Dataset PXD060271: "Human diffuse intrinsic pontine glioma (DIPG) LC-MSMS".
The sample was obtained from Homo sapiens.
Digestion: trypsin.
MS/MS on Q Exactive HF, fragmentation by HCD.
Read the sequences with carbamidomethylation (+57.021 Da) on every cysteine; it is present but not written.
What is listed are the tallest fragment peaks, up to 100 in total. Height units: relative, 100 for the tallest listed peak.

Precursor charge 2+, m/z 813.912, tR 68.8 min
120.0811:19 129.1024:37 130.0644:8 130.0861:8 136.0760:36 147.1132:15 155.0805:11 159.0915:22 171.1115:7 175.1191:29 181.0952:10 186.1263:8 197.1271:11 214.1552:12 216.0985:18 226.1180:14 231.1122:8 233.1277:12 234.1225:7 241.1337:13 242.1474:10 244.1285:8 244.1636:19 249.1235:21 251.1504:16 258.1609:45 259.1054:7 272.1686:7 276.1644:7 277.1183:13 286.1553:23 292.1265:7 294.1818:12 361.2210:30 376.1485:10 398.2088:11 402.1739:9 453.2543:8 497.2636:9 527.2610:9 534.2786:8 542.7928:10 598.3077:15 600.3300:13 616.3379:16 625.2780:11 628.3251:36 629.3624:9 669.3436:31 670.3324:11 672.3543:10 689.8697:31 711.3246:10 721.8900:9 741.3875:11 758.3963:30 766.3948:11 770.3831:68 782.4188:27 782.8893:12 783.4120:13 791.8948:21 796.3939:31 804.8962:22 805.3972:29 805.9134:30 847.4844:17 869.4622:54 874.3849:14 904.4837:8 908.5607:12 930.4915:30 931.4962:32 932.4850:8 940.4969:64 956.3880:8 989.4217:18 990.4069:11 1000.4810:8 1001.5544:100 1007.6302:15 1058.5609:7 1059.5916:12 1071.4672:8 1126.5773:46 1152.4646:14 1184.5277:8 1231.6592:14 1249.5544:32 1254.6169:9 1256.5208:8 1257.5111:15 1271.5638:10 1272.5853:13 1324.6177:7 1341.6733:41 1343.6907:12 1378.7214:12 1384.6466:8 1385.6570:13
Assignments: 159.0915: immonium W, 175.1191: y1+, 258.1609: a2+, 276.1644: y2+, 286.1553: b2+, 527.2610: y4+, 598.3077: y5+, 669.3436: y6+, 782.4188: y7+, 804.8962: precursor-H2O++, 805.3972: precursor-NH3++, 869.4622: y8+, 940.4969: y9+, 1126.5773: y10+, 1254.6169: y11+, 1341.6733: y12+
Call: WVSQWASLAANHTR [confident]
PTMs: none | Intensity explained: 26% | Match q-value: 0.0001 | Observed mass: 1625.809 Da